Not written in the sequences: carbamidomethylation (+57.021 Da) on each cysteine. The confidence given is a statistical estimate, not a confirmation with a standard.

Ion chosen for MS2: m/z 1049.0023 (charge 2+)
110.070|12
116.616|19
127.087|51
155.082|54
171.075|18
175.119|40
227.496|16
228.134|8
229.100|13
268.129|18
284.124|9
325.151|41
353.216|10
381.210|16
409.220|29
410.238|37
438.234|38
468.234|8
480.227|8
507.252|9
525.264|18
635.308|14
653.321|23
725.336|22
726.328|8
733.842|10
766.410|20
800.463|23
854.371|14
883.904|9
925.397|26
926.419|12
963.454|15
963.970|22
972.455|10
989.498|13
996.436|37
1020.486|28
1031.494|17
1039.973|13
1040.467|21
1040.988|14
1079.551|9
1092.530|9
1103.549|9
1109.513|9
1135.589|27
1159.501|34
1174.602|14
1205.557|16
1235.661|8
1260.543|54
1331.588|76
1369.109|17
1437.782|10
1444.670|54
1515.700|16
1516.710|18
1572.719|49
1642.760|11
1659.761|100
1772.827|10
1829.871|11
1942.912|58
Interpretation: GPP(ox)GISGALATYAAENSDSFR
Confidence in the match: 70%
Fragment matches: 1659.761: y16+, 1331.588: y12+, 1942.912: y19+, 1444.670: y13+, 1260.543: y11+, 155.082: b2+, 127.087: a2+, 1572.719: y15+, 325.151: b4+, 175.119: y1+, 438.234: b5+, 996.436: y9+, 410.238: a5+, 1159.501: y10+, 409.220: y3+, 1020.486: y20++, 925.397: y8+, 653.321: b8+, 766.410: b9+, 525.264: b6+, 268.129: b3+, 1516.710: y14+ 13C, 171.075: internal P(ox)G, 381.210: internal PP(ox)GI, 1515.700: y14+, 963.454: y19-NH3++, 635.308: b8-H2O+, 854.371: y7+, 1829.871: y18+, 507.252: b6-H2O+

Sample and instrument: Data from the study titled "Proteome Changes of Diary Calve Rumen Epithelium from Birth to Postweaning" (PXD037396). Sample organism: Bos taurus. The study follows how the rumen epithelium of dairy calves changes in protein make-up from birth to after weaning. Male Holstein calves were sampled at day 0, 30, 60 and 90 of age, five per age. Their rumen epithelium was profiled by label-free shotgun proteomics. Sample conditions: strain: Holstein; material: rumen epithelium. Protein cleavage by trypsin. Spectra from Q Exactive HF, fragmentation method HCD.